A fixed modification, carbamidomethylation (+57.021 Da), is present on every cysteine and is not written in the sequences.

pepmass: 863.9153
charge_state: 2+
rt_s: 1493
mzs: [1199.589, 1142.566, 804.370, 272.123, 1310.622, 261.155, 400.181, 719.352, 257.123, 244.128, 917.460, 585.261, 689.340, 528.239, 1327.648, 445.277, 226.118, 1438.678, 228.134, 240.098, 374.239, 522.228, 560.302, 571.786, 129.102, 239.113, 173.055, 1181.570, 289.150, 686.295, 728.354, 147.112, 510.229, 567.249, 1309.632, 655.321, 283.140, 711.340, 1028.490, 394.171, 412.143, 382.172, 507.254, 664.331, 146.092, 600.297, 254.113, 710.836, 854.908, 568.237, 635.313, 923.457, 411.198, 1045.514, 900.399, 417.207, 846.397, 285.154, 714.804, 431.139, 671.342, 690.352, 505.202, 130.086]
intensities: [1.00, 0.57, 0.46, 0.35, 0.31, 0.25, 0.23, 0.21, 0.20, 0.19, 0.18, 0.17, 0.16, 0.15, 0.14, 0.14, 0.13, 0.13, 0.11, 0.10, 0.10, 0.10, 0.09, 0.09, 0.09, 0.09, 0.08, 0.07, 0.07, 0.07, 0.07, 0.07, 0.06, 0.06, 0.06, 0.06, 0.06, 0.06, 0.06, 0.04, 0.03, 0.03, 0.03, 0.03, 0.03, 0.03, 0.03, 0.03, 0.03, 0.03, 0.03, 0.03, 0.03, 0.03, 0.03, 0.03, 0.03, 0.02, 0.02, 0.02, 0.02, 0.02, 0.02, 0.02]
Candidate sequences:
1. DGVQQGPQIDEDALNK, 99%
Formula: C71H115N21O29
Monoisotopic mass: 1725.8170 Da
Precursor mass error: -0.5 ppm
Intensity explained: 88%
Protein's organism: Nezara viridula
Peak annotations: y1-H2O 129.10 | y1-NH3 130.09 | y1 147.11 | b2 173.06 | PQ internal 226.12 | VQ internal 228.13 | a3 244.13 | b3-H2O 254.11 | QQ internal 257.12 | y2 261.16 | b3 272.12 | QGP internal 283.14 | GVQ internal 285.15 | y3 374.24 | b4-H2O 382.17 | b4 400.18 | QQGP internal 411.20 | DEDA internal 431.14 | y4 445.28 | b5-H2O 510.23 | b5 528.24 | y5 560.30 | b6-H2O 567.25 | b6-NH3 568.24 | y10++ 571.79 | b6 585.26 | y11++ 600.30 | y12-H2O++ 655.32 | y12++ 664.33 | y6 689.34 | y13-H2O++ 719.35 | y13++ 728.35 | y7 804.37 | precursor-H2O++ 854.91 | y8 917.46 | b9 923.46 | y9-NH3 1028.49 | y9 1045.51 | y10 1142.57 | y11-H2O 1181.57 | y11 1199.59 | y12-H2O 1309.63 | y12-NH3 1310.62 | y12 1327.65 | y13-NH3 1438.68

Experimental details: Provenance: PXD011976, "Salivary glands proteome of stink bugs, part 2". Derived from Nezara viridula. Salivary gland proteomes of two phytophagous stink bugs, the invasive brown marmorated stink bug and the native southern green stink bug, were characterised by LC-MS/MS to compare salivary protein functions relevant to plant-insect interactions. This part of the dataset holds the southern green stink bug sample. Experimental condition: material: salivary glands; sex and stage: mature female; extract: soluble protein extract, trypsin digest. Proteins were proteolysed with trypsin. The spectra were recorded on Q Exactive Plus.